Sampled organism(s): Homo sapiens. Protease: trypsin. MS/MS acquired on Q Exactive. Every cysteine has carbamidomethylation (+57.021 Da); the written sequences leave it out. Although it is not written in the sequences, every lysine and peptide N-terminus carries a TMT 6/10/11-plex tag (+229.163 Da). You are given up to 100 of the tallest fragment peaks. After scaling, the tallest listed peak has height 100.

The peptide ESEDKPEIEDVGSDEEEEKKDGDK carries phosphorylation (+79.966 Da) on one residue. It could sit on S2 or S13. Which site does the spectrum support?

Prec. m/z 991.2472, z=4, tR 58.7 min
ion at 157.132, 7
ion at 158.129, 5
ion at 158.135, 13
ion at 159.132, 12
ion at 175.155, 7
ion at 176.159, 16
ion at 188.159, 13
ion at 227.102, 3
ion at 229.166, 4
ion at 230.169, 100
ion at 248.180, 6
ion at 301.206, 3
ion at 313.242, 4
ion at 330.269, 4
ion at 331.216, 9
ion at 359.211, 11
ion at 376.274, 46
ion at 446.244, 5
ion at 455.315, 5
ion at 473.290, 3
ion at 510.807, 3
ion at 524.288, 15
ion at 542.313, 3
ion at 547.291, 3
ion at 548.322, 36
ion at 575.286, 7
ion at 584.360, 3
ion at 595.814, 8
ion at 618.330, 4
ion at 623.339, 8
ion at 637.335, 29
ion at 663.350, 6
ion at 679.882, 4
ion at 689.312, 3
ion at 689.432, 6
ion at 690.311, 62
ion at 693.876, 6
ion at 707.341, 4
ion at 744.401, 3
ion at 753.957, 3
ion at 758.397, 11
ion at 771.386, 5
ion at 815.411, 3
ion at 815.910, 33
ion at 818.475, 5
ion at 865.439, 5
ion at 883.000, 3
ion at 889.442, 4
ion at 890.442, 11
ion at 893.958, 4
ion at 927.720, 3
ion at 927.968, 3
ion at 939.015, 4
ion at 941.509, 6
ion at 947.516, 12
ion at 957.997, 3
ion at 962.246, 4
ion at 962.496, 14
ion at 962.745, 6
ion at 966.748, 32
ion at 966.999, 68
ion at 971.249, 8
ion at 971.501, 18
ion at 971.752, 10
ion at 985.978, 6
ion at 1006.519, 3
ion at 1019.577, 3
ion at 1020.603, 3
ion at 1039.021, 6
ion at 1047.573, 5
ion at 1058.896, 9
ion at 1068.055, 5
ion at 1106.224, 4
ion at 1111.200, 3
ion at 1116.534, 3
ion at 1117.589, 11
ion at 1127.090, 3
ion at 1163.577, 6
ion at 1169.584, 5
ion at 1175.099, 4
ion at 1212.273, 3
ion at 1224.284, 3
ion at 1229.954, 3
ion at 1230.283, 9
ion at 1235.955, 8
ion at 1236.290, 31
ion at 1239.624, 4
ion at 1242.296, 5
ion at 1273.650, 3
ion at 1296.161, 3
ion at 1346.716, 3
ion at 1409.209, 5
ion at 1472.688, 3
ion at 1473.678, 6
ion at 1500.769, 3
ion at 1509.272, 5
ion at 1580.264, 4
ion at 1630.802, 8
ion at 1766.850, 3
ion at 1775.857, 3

S13 bears the modification, and the peptide is ESEDKPEIEDVGS[+79.9663]DEEEEKKDGDK. Compatible with b7++ at 637.335, b4 at 690.311 and b10++ at 815.910: S13. Not compatible: S2.

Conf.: 99%
Labelled peaks:
376.274,y1
548.322,y3
663.350,y4
1020.603,y5
510.807,y5++
689.432,y6++
753.957,y7++
818.475,y8++
883.000,y9++
947.516,y10++
359.211,b1
446.244,b2
575.286,b3
690.311,b4
1047.573,b5
524.288,b5++
1273.650,b7
637.335,b7++
693.876,b8++
758.397,b9++
1630.802,b10
815.910,b10++
865.439,b11++
893.958,b12++
473.290,y2-H2O
939.015,y10-NH3++
1068.055,y13-H3PO4++
1117.589,y14-H3PO4++
1175.099,y15-H3PO4++
1239.624,y16-H3PO4++
1296.161,y17-H3PO4++
1409.209,y19-H3PO4++
985.978,b14-H3PO4++
331.216,a1
547.291,a3
1019.577,a5
966.748,parent-H3PO4++++
227.102,int. PE
455.315,int. KP
584.360,int. KPE
230.169,tag ion
966.999,parent-H3PO4++++ isotope